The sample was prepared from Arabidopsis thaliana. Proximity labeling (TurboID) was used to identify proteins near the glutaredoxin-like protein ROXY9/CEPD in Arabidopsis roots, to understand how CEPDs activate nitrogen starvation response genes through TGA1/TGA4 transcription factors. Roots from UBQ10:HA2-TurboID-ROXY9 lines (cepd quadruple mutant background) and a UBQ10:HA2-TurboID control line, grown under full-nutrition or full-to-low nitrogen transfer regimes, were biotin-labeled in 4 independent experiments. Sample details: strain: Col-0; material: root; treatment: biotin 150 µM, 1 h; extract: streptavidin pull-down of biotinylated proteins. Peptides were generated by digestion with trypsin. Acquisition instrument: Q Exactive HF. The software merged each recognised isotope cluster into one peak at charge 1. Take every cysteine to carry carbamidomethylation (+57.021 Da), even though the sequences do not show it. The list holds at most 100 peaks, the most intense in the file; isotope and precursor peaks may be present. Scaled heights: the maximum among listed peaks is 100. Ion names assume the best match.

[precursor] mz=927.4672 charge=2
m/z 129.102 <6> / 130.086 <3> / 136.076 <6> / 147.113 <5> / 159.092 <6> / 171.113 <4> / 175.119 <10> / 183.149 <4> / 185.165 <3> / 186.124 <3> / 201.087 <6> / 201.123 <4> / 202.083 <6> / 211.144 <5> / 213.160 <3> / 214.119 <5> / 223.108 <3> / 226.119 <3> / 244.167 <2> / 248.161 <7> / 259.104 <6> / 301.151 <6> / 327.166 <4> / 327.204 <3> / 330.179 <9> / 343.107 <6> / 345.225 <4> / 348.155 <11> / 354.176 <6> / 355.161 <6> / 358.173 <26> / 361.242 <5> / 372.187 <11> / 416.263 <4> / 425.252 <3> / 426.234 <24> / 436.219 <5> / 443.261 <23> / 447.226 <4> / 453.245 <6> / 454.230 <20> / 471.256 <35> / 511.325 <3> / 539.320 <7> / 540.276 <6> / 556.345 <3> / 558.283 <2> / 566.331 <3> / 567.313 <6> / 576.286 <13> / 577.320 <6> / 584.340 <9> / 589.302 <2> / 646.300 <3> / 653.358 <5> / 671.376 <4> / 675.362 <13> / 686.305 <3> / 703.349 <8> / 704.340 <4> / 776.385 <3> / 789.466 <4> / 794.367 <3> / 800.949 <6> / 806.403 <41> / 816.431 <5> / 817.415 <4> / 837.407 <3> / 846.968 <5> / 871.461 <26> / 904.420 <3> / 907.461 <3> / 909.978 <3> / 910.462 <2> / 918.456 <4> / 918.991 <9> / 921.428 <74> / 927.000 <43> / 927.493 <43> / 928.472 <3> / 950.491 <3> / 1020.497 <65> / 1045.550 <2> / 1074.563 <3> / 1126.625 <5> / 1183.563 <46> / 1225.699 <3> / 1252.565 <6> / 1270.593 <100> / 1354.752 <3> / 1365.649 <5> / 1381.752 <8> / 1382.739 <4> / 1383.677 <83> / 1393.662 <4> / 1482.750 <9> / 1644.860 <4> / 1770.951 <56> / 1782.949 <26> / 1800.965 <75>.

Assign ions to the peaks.
175.119 [y_1], 345.225 [y_3], 416.263 [y_4], 675.362 [y_6], 806.403 [y_7], 921.428 [y_8], 1020.497 [y_9], 1183.563 [y_10], 1270.593 [y_11], 1383.677 [y_12], 1482.750 [y_13], 171.113 [b_2], 372.187 [b_4], 471.256 [b_5], 584.340 [b_6], 671.376 [b_7], 354.176 [b_4-H2O], 355.161 [b_4-NH3], 453.245 [b_5-H2O], 454.230 [b_5-NH3], 566.331 [b_6-H2O], 567.313 [b_6-NH3], 653.358 [b_7-H2O], 816.431 [b_8-H2O], 817.415 [b_8-NH3], 443.261 [a_5], 556.345 [a_6], 918.456 [precursor-H2O++], 185.165 [internal VL-CO], 186.124 [internal NV-CO], 201.123 [internal LS], 202.083 [internal SN], 213.160 [internal VL], 214.119 [internal NV], 259.104 [internal GSN], 301.151 [internal SNV], 327.204 [internal NVL], 358.173 [internal GSNV], 136.076 [imm(Y)]

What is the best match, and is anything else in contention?
IGSNVLSYVN(deam)MVCAGLR [secure]

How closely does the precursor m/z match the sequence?
The mass error is +1.2 ppm, as the calculated m/z is 927.4660.